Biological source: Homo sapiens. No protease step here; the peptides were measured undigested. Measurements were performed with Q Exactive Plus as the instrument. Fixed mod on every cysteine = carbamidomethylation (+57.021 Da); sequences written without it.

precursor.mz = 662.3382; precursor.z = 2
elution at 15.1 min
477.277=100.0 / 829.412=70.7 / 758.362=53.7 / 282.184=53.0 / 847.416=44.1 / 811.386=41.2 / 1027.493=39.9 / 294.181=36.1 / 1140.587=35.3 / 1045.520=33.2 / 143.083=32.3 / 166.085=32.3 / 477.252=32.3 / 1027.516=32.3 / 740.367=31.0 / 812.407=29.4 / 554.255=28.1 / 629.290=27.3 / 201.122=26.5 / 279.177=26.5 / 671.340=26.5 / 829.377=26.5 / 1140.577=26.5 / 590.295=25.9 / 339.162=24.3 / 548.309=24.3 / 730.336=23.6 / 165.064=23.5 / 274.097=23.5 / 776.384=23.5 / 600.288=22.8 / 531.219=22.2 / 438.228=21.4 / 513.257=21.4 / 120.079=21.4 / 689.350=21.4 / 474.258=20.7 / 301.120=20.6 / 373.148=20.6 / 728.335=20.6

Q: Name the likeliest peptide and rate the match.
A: VTVSSGSASAPTLF
P(correct): 0.90
Alternatives: -

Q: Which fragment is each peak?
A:
* 477.277 = y4
* 829.412 = b10-H2O
* 758.362 = b9-H2O
* 282.184 = b3-H2O
* 847.416 = b10
* 1140.587 = b13-H2O
* 1045.520 = b12
* 166.085 = y1
* 1027.516 = b12-H2O
* 201.122 = b2
* 279.177 = y2
* 671.340 = b8-H2O
* 548.309 = y5
* 776.384 = b9
* 600.288 = b7-H2O
* 513.257 = b6-H2O
* 120.079 = imm(F)
* 689.350 = b8
* 474.258 = b5

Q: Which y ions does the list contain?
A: y1, y2, y4 and y5.

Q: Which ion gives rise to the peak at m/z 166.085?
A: At m/z 166.085: y1, corresponding to the last residue (F), charge 1+.

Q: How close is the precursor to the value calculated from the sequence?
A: The computed m/z is 662.3432; the error is therefore -7.5 ppm.